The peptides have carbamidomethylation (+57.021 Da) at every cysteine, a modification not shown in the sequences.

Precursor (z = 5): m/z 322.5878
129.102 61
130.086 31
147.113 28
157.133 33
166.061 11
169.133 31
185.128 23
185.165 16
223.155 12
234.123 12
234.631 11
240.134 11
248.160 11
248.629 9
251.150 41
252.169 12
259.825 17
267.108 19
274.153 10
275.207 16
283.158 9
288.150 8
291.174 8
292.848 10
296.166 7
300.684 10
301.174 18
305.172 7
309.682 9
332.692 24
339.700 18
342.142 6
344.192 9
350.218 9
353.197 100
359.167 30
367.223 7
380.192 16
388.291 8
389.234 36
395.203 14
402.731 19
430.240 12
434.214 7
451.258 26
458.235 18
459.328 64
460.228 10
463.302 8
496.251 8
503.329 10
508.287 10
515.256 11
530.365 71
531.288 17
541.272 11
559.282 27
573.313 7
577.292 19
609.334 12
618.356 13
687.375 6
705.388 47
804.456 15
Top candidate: VLHEKTPVSDRVTK
Confidence: 99%
Modifications: none | Formula: C70H121N21O22 | Matched intensity: 45% | Bonds covered: 9 of 13 | From protein: Albumin (ALB, P02768) | Protein positions: 486-499 | Species: Homo sapiens | Measured neutral mass: 1607.903 Da | Stretches of unproven order: V1-H3, K5-T6, R11-V12
Annotation:
y1-H2O: 129.10
y1-NH3: 130.09
y1: 147.11
a2: 185.17
b4²⁺: 240.13
y2: 248.16
y4²⁺: 252.17
y8³⁺: 301.17
y5²⁺: 309.68
y6-H2O²⁺: 344.19
b3: 350.22
y6²⁺: 353.20
internal SDR: 359.17
internal LHE: 380.19
internal HEK: 395.20
y7²⁺: 402.73
y8²⁺: 451.26
internal VSDR: 458.24
internal HEKT: 496.25
y4: 503.33
internal LHEK: 508.29
y5: 618.36
y6-H2O: 687.38
y6: 705.39
y7: 804.46

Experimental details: The sample was taken from Homo sapiens. Conditions of this sample: clinical group: histologically normal; time: fetal; material: liver; extract: basic reversed-phase peptide fractionation; method: basic reversed-phase fractionation, LTQ Orbitrap Elite; fraction: 20. Fragmented using HCD.